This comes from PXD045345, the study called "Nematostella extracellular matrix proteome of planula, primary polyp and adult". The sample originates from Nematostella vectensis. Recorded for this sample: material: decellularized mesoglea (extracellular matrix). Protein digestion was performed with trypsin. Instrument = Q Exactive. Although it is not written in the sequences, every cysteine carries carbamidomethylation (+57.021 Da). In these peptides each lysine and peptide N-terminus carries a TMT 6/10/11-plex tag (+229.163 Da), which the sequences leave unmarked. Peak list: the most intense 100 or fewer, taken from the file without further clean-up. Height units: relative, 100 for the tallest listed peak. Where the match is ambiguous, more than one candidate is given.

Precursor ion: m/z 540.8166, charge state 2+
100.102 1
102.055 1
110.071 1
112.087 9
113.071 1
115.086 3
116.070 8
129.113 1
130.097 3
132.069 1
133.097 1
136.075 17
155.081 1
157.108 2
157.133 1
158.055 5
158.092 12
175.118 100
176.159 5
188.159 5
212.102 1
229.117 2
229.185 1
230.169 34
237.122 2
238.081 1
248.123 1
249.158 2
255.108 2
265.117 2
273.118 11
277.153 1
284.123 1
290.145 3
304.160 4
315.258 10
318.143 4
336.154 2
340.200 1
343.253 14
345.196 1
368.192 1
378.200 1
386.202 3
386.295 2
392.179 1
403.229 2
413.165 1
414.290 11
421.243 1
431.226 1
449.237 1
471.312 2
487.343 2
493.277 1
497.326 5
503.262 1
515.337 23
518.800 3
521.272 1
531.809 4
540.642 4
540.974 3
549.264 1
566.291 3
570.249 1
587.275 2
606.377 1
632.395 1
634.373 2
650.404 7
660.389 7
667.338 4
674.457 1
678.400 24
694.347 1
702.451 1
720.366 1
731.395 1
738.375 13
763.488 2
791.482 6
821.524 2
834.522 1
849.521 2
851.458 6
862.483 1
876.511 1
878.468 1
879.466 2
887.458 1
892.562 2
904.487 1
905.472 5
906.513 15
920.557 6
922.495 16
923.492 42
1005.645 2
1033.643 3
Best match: LATYIDR, probability 0.99
PTMs: only the fixed ones; Formula: C46[13C]4H82N11[15N]O14; Mass error: +0.8 ppm; Explained intensity: 68%; Backbone bonds with an ion: 6 of 6; From protein: Lamin (NEMVEDRAFT_v1g170348, A7SGD1); Taxon: Nematostella vectensis; Precursor neutral mass: 1079.619 Da; Stretches of unproven order: none
Peak identities: 112.087 -> imm(R-NH3); 129.113 -> imm(R); 136.075 -> imm(Y); 157.108 -> y1-H2O; 158.092 -> y1-NH3; 175.118 -> y1; 229.117 -> internal-ID; 230.169 -> intact tag; 237.122 -> internal-TY-CO; 249.158 -> internal-YI-CO; 265.117 -> internal-TY; 273.118 -> y2-NH3; 277.153 -> internal-YI; 290.145 -> y2; 315.258 -> a1; 318.143 -> internal-ATY-H2O; 336.154 -> internal-ATY; 343.253 -> b1; 378.200 -> internal-TYI; 386.202 -> y3-NH3; 386.295 -> a2; 392.179 -> internal-YID; 403.229 -> y3; 414.290 -> b2; 449.237 -> internal-ATYI; 487.343 -> a3; 497.326 -> b3-H2O; 515.337 -> b3; 531.809 -> p-H2O++; 549.264 -> y4-NH3; 566.291 -> y4; 650.404 -> a4; 660.389 -> b4-H2O; 667.338 -> y5; 678.400 -> b4; 720.366 -> y6-H2O; 738.375 -> y6; 763.488 -> a5; 791.482 -> b5; 906.513 -> b6